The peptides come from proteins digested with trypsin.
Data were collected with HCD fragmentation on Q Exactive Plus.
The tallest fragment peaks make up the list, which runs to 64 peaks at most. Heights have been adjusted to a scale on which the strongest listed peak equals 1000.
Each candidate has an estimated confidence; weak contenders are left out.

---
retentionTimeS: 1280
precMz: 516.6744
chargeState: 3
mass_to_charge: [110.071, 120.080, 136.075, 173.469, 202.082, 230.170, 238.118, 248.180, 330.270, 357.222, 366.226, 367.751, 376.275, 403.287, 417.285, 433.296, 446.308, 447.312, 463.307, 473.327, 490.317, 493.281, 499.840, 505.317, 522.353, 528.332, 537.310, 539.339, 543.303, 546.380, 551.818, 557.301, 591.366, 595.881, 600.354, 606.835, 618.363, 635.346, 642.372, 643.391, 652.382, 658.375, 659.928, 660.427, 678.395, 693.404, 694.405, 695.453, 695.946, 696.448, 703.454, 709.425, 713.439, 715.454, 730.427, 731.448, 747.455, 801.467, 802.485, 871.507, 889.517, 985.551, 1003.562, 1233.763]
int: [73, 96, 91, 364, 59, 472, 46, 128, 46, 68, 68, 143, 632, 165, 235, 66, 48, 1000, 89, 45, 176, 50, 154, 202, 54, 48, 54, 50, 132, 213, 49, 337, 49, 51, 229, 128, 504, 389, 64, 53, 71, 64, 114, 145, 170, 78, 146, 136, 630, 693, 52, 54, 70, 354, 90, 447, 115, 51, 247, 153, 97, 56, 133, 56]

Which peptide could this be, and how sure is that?
(+229.16)-FK(+229.16)VPIEK(+229.16)
Confidence: 0.95
Not ruled out: nothing close

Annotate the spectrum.
  376.28 y1
  505.32 y2
  715.45 y4
  367.75 b2^2+
  417.29 b3^2+
  522.35 b5^2+
  120.08 F immonium
  230.17 cleaved tag
Apparently also in the isolation window: (+229.16)-SISTLASNVAK(+229.16), 3+, precursor 516.98. Ions: y2 447.31, y3 546.38, b4 618.36, y4 660.43, b5 731.45, y5 747.46, b6 802.49, b7 889.52, b8 1003.56